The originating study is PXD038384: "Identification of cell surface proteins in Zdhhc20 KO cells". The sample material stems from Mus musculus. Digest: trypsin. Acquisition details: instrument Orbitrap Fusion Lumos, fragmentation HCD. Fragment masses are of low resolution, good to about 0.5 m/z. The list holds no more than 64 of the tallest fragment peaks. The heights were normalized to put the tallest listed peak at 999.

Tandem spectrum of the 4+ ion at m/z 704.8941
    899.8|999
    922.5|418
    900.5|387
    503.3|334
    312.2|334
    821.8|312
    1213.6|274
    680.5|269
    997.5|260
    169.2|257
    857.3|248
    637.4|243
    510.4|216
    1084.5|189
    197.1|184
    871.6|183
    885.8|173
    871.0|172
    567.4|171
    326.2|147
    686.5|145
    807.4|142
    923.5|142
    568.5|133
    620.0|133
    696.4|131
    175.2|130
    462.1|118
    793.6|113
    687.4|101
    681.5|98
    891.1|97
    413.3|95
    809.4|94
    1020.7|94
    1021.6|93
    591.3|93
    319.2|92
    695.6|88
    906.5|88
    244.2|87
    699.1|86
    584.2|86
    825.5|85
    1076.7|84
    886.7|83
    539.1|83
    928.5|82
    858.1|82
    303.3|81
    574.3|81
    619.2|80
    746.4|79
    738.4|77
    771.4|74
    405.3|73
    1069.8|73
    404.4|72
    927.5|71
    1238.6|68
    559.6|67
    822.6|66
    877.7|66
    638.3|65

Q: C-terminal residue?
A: That is arginine (R).

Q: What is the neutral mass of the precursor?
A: Multiplying (m/z − 1.00728) by 4 gives a neutral mass of 2815.547 Da.

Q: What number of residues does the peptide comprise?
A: It contains 26 residues.

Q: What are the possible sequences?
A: TRPIVLPPETRPLNGVGPPSTPLDHR
Match probability: 0.99
Other candidates: n/a

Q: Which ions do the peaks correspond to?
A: 175.2 y(1); 312.2 y(2); 319.2 y(5)^2+; 413.3 y(7)^2+; 510.4 y(9)^2+; 567.4 b(5); 637.4 y(5); 638.3 y(5) iso1; 680.5 b(6); 681.5 b(6) iso1; 738.4 y(6); 807.4 y(7)-H2O; 821.8 b(15)^2+ or y(23)^3+; 825.5 y(7); 857.3 y(16)^2+; 871.0 b(16)^2+; 899.8 b(17)^2+; 922.5 y(8); 923.5 y(8) iso1; 1020.7 y(19)^2+; 1076.7 y(10) or a(10)

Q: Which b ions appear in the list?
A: b5, b6, b16 and b17.